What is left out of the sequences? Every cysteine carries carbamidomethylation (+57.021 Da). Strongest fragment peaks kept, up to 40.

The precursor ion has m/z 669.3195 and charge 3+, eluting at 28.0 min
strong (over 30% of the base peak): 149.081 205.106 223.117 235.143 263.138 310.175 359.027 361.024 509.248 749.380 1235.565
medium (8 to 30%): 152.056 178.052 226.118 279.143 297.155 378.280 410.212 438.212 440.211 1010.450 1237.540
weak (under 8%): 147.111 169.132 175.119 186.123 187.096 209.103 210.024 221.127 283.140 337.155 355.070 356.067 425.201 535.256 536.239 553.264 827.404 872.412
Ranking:
1) VYATQHAPQTCPVQDYK (confidence 0.99)
Chemical formula: C88H132N24O28S; Mass error: +0.2 ppm; Explained intensity: 47%; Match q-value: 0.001; Protein's organism: Homo sapiens; Observed mass: 2004.937 Da; Order not fixed by the main ion series: V1-Y2, A3-A7, P8-Q9, T10-C11, P12-V13
Identified fragments: {"y1": 147.111, "y2": 310.175, "y3": 425.201, "y4": 553.264, "y6": 749.380, "y8": 1010.450, "y10": 1235.565, "y15++": 872.412, "b2": 263.138, "y4-H2O": 535.256, "y4-NH3": 536.239, "a2": 235.143, "int(HA)": 209.103, "int(PQ)": 226.118, "int(APQ)": 297.155, "int(PVQD)": 440.211}

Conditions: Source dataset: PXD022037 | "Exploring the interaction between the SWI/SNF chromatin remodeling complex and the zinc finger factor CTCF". organism=Homo sapiens. Affinity purification mass spectrometry of CTCF immunoprecipitates from a Wilms tumour cell line overexpressing CTCF, to map co-associated SWI/SNF chromatin remodeling complex subunits. Lysates were treated with or without Benzonase to remove DNA/RNA-mediated associations, and an IgG immunoprecipitation served as negative control. Sample conditions: strain: WiT49; material: cell lysate immunoprecipitate; genotype: CTCF overexpression; treatment: anti-CTCF immunoprecipitation; lysate pretreatment: none. Proteins were cut into peptides with trypsin. Setup: Q Exactive HF, HCD.